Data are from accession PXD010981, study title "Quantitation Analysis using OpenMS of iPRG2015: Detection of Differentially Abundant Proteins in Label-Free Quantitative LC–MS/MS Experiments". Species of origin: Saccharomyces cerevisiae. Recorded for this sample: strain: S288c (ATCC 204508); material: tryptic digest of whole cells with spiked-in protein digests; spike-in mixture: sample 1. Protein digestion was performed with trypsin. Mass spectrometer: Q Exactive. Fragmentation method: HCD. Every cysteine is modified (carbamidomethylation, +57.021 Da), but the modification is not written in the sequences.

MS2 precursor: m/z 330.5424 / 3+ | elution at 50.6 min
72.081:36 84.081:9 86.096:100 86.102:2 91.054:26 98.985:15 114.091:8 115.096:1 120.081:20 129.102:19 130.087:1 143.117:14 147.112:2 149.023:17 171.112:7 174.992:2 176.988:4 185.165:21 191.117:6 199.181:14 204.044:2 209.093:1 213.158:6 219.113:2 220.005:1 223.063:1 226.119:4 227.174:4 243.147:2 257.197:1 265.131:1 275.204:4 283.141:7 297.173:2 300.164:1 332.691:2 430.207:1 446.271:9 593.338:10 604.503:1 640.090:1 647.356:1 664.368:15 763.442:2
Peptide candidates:
1. LLVAFGNKK (secure, 99%)
Formula: C47H80N12O11 | Theoretical neutral mass: 988.6070 Da | Explained intensity: 76% | Bonds covered: 6 of 8 | Taxon: Saccharomyces cerevisiae
Assigned peaks: 86.10: L/I immonium; 72.08: V immonium; 185.17: int(LV-CO); 120.08: F immonium; 129.10: y1-H2O+; 664.37: y6+; 199.18: a2+; 143.12: int(VA-CO); 593.34: y5+; 446.27: y4+; 84.08: K-NH3 immonium; 171.11: int(VA); 191.12: int(AF-CO); 213.16: int(LV); 227.17: b2+; 275.20: y2+; 763.44: y7+; 297.17: y5++; 219.11: int(AF); 332.69: y6++; 147.11: y1+; 647.36: y6-NH3+; 300.16: int(GNK); 257.20: y2-H2O+; 130.09: y1-NH3+